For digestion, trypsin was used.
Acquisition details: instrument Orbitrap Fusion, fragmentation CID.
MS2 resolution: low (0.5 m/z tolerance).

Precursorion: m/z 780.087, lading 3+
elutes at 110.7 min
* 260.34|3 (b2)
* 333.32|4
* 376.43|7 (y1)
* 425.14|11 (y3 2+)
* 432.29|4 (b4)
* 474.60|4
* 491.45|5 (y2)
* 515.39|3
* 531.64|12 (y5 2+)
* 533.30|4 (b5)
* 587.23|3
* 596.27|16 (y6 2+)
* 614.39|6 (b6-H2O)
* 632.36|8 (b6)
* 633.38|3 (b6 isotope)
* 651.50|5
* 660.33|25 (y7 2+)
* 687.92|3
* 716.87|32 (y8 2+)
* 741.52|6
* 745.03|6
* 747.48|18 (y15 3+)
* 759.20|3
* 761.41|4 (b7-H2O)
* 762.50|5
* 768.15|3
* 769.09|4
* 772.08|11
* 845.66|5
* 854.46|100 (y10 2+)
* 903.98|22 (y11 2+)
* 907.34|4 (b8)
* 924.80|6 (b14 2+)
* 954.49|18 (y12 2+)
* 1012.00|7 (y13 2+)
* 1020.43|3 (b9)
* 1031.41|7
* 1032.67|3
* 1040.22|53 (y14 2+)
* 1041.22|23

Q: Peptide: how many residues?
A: 16 residues.

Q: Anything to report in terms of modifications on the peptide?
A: Yes. On the peptide: carbamidomethylation on C2, a TMT 6/10/11-plex tag on K14 and a TMT 6/10/11-plex tag on K16.

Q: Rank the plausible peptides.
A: VC[Carbamidomethyl]GDTVFQLQENVK[TMT6plex]DK[TMT6plex]
Posterior probability: 99%
Other possibilities: n/a

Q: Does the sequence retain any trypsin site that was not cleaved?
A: 1, namely after K14.

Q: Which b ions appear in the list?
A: b2, b4, b5, b6, b8, b9 and b14.